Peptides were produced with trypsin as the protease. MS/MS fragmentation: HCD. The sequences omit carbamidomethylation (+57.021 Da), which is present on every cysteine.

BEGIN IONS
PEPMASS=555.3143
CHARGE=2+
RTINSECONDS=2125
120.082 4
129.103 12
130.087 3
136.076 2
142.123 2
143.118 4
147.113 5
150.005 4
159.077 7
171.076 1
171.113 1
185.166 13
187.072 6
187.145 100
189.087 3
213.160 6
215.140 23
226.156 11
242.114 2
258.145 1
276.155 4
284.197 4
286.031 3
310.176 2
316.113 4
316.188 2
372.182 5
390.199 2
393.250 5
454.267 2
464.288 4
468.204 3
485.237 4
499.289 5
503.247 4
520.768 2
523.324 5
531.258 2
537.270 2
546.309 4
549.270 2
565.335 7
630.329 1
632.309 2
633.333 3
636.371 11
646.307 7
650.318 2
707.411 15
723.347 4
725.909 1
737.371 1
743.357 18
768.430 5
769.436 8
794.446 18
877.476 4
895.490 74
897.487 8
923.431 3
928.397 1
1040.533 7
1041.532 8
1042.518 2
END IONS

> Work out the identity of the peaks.
y1 +K at 147.113; y3 +FV at 393.250; y4 +A at 464.288; y5 +T at 565.335; y6 +A at 636.371; y7 +A at 707.411; y8 +S at 794.446; y9 +T at 895.490; b2 +TI at 215.140; b3 +T at 316.188; y1-H2O at 129.103; y1-NH3 at 130.087; y6-NH3²⁺ at 310.176; y9-H2O at 877.476; a2 at 187.145; precursor-H2O²⁺ at 546.309; internal SA at 159.077; internal TS-H2O at 171.076; internal TS at 189.087; imm. F at 120.082

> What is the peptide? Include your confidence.
1. TITSAATAFVK (99%)
Another precursor seems to contribute: LVAIPKPTVPPSADEK, charge 3, m/z 554.65; its peaks: b2 at 213.160; y2 at 276.155; b3 at 284.197; y6 at 646.307; y7 at 743.357; y10 at 1040.533